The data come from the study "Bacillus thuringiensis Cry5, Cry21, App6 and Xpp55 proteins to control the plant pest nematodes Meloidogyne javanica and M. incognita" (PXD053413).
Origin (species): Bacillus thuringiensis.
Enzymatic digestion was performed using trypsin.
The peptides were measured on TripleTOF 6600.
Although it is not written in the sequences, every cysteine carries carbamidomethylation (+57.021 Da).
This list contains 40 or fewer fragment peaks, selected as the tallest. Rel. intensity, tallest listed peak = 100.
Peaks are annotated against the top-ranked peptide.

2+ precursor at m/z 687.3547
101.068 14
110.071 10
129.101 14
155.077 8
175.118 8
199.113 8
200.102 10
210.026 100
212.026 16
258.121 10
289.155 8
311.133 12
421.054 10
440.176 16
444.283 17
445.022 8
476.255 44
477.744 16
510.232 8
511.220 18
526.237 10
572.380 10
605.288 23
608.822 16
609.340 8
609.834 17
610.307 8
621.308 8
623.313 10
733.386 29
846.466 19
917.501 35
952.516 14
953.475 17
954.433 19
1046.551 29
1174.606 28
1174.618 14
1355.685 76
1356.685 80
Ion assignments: 175.118 = y1 +R, 605.288 = y5, 733.386 = y6 +K, 846.466 = y7 +I, 917.501 = y8 +A, 1046.551 = y9 +E, 1174.606 = y10 +Q, 200.102 = b2 +QA, 311.133 = b3-NH3, 440.176 = b4-NH3, 510.232 = b5-H2O, 511.220 = b5-NH3, 623.313 = b6-H2O
Peptide: QAQEAIKEEATR
P(correct): 99%
Modifications: none
Elemental formula: C56H96N18O22
Theoretical neutral mass: 1372.6947 Da
Error: +0.1 ppm
Share of listed intensity explained: 30%
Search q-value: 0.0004
From protein: Small ribosomal subunit protein uS2 (rpsB, Q6HEY8)
Location: 75-86
Protein's organism: Bacillus thuringiensis
Precursor neutral mass: 1372.695 Da
Order not fixed by the main ion series: Q1-A2, E8-T11